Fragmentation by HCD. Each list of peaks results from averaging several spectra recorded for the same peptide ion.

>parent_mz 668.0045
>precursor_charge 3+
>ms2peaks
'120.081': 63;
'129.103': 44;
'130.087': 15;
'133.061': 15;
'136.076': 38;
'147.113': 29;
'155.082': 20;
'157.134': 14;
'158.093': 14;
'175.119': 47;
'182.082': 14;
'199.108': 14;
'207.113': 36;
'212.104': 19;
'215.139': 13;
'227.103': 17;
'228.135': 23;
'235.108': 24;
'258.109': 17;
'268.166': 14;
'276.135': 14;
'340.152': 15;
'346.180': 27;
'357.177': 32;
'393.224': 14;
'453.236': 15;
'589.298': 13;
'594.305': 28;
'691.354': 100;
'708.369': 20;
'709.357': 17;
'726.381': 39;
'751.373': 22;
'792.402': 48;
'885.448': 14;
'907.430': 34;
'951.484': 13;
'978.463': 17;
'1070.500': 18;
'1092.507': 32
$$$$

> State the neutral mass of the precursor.
A neutral mass of 2000.992 Da follows from (m/z − 1.00728) × 3.

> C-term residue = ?
R, that is, arginine.

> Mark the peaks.
y1 175.119 | y5 594.305 | y6 691.354 | y6(2+) 346.180 | y7 792.402 | y8 907.430 | y9 978.463 | y10 1092.507 | b2 258.109 | b3 357.177 | b7 726.381 | y1-NH3 158.093 | b3-NH3 340.152 | b4-NH3 453.236 | b7-H2O 708.369 | b7-NH3 709.357 | int. PG 155.082 | int. TP 199.108 | int. NI 228.135 | imm Y 136.076

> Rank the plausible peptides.
QEVLAANIANADTPGYQAR, 0.99